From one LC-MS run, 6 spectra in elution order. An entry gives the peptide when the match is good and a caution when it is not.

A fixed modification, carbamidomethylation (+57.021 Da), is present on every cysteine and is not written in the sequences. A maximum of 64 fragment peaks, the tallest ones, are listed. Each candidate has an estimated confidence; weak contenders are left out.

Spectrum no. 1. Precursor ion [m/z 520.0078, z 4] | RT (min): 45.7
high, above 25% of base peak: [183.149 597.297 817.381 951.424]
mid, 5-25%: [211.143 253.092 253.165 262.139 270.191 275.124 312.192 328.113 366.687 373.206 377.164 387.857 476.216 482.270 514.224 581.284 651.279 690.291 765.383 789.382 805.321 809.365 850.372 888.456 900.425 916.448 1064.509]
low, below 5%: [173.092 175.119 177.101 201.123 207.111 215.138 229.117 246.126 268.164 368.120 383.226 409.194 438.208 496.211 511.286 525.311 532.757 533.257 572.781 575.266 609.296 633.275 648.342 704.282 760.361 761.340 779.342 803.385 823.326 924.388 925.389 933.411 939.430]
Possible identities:
#1 VRPDDYGIPITAQHHDDK | very high, 99%
Peak labels:
262.139 y2
377.164 y3
514.224 y4
651.279 y5
779.342 y6
850.372 y7
951.424 y8
476.216 y8^2
1064.509 y9
532.757 y9^2
581.284 y10^2
387.857 y10^3
916.448 b8
496.211 y4-H2O
633.275 y5-H2O
933.411 y8-H2O
888.456 a8
268.164 GIP internal
312.192 PIT internal
328.113 PDD internal
368.120 HDD internal
383.226 PITA internal
438.208 TAQH internal
511.286 PITAQ internal
648.342 PITAQH internal

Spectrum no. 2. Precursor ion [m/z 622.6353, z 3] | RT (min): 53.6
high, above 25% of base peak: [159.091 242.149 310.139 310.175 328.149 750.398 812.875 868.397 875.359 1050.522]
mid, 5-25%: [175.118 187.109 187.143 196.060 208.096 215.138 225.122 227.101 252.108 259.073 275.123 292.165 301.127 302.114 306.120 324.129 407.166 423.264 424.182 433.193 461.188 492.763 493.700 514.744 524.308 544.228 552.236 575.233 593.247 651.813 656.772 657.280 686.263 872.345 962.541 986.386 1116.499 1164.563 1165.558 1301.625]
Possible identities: unknown

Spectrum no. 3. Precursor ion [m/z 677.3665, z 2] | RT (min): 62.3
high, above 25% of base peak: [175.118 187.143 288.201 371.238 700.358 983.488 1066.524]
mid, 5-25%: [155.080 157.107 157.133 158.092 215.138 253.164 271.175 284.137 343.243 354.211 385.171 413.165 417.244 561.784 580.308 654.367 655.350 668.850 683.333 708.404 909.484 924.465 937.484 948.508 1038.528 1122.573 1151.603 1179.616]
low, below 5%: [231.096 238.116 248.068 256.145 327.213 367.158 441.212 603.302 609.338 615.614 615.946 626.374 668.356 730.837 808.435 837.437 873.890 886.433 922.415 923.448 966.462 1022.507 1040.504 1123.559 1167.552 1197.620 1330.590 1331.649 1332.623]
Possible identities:
#1 SLR[Methyl]PWPGEEIR | low, 50%
Peak labels:
175.118 y1
288.201 y2
417.244 y3
603.302 y5
700.358 y6
886.433 y7
983.488 y8
371.238 b3
654.367 b5
808.435 b7
937.484 b8
1066.524 b9
1179.616 b10
157.107 y1-H2O
158.092 y1-NH3
271.175 y2-NH3
683.333 y6-NH3
966.462 y8-NH3
354.211 b3-NH3
343.243 a3
626.374 a5
909.484 a8
1038.528 a9
668.356 precursor-H2O^2
668.850 precursor-NH3^2
155.080 PG internal
256.145 PW-CO internal
284.137 PW internal
413.165 PGEE internal

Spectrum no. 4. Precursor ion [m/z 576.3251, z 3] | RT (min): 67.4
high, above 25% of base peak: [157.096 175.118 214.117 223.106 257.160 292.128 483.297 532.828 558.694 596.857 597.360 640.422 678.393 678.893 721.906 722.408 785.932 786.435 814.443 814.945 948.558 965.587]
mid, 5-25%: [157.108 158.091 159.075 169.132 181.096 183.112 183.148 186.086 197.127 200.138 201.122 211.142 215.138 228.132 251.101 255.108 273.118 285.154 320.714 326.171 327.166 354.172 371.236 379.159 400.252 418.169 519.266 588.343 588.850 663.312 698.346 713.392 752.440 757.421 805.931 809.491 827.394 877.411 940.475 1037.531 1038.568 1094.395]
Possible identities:
#1 VGGASYQVPVE[Methyl]IR[Methyl]PAR | moderate, 75%
#2 VGGASYQVPVEIR[Methyl]PAR[Methyl] | very low, 5%
Peak labels (first sequence):
175.118 y1
965.587 y8
483.297 y8^2
532.828 y9^2
596.857 y10^2
678.393 y11^2
721.906 y12^2
757.421 y13^2
785.932 y14^2
814.443 y15^2
157.096 b2
214.117 b3
285.154 b4
663.312 b7
157.108 y1-H2O
158.091 y1-NH3
752.440 y6-NH3
948.558 y8-NH3
588.343 y10-NH3^2
713.392 y12-NH3^2
805.931 y15-NH3^2
354.172 b5-H2O
940.475 b10-H2O
257.160 a4
159.075 AS internal
169.132 VP-CO internal
186.086 GGA internal
197.127 VP internal
200.138 QV-CO internal
223.106 SY-CO internal
228.132 QV internal
251.101 SY internal
273.118 GGAS internal
292.128 YQ internal
379.159 SYQ internal
588.850 y10-NH3^2 13C
597.360 y10^2 13C
678.893 y11^2 13C
722.408 y12^2 13C
786.435 y14^2 13C
814.945 y15^2 13C

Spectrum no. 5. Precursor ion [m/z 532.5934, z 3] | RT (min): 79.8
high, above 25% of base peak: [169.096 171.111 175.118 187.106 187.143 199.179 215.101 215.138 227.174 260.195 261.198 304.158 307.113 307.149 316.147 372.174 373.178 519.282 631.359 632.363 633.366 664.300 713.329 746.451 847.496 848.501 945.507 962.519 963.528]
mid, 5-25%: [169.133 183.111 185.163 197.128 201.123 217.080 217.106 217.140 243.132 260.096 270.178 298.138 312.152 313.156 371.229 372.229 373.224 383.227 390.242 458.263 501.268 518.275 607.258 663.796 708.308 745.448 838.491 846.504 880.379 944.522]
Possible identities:
#1 AVVIVGEMGGDLEER with a sodium ion in place of a proton (+21.982 Da); the site is not settled | very low, 30%
Peak labels:
175.118 y1
304.158 y2
217.106 y3^2
607.258 y11^2
663.796 y12^2
713.329 y13^2
171.111 b2
270.178 b3
664.300 y12^2 13C

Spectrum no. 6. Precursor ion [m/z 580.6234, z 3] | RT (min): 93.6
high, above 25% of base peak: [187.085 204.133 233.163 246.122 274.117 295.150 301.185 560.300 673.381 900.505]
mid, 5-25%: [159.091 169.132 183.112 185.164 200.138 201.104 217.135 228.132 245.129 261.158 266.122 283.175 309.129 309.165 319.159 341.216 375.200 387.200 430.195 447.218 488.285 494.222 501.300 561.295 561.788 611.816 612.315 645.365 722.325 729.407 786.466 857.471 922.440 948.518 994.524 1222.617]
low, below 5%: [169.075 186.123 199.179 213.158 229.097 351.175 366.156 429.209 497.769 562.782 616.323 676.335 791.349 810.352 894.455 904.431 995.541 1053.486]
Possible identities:
#1 SWLMPMHQLDSLPGK | moderate, 75%
Peak labels:
204.133 y2
301.185 y3
501.300 y5
616.323 y6
729.407 y7
857.471 y8
994.524 y9
497.769 y9^2
1222.617 y11
611.816 y11^2
274.117 b2
387.200 b3
186.123 y2-H2O
283.175 y3-H2O
246.122 a2
366.156 PMH internal
722.325 PMHQLD internal
159.091 imm(W)

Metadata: organism=Nitrospira marina Nb-295. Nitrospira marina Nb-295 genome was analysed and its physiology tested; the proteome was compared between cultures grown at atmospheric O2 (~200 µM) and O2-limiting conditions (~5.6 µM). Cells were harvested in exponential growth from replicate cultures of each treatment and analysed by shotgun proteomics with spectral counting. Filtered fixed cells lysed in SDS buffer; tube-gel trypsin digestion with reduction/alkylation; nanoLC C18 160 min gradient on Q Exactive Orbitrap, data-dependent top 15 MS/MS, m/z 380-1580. Recorded for this sample: strain: Nb-295; material: cells. Cleaved with trypsin. Instrument used: Q Exactive.